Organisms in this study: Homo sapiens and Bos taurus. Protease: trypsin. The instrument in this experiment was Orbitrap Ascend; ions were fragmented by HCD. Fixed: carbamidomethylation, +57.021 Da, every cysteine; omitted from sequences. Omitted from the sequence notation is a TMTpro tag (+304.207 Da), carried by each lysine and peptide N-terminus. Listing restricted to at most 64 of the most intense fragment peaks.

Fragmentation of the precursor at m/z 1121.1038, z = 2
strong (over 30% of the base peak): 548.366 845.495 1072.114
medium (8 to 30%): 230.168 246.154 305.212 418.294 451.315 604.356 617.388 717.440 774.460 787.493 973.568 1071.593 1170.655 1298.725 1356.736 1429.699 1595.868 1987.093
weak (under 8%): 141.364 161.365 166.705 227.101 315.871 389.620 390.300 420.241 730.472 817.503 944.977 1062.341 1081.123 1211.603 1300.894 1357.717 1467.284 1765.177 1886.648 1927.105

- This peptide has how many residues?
  Number of residues: 15.

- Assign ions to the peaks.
  227.101: int. PE; 305.212: intact tag; 390.300: a1; 418.294: b1; 451.315: y1; 548.366: y2; 604.356: b3; 617.388: y3-H3PO4; 717.440: b4; 730.472: y4-H3PO4; 774.460: b5; 787.493: y5-H3PO4; 817.503: a6; 845.495: b6; 973.568: y6-H3PO4; 1071.593: b8; 1072.114: precursor-H3PO4^2; 1170.655: b9; 1298.725: y9-H3PO4; 1356.736: b10; 1595.868: b13-H3PO4

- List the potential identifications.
  1. IGELGAPEVWGLS(ph)PK | 99%

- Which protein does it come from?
  NF-kappa-B-activating protein (NKAP, Q8N5F7, Homo sapiens), residues 137 to 151 (not unique: other genes encoding it, 2).